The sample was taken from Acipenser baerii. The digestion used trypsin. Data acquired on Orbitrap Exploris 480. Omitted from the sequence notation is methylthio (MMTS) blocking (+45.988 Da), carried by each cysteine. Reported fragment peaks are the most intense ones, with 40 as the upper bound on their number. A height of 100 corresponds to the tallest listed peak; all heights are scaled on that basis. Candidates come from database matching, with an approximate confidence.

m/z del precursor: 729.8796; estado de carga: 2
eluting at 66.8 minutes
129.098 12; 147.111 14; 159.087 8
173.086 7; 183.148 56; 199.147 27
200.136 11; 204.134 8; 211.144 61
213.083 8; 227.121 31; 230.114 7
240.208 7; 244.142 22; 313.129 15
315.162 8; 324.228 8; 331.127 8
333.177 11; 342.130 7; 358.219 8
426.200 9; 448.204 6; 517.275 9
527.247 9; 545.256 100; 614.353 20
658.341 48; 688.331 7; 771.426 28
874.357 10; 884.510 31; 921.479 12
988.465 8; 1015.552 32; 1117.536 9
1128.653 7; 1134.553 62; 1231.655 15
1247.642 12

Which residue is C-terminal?
Lysine (K).

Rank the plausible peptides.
{"GDASLMLILPDEGK": 0.99}

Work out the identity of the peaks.
y1	147.111
internal LP-CO	183.148
y2	204.134
internal LP	211.144
y3-H2O	315.162
internal ILP	324.228
b4	331.127
y3	333.177
internal PDE	342.130
internal LML	358.219
b5-H2O	426.200
y4	448.204
y5-H2O	527.247
y5	545.256
y6	658.341
b7	688.331
y7	771.426
y8	884.510
y9	1015.552

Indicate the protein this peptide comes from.
Serpin domain-containing protein (AOXY_G33966, A0AAD8FSI5, Acipenser oxyrinchus), residues 270 to 283; number of other genes with the same peptide: 1.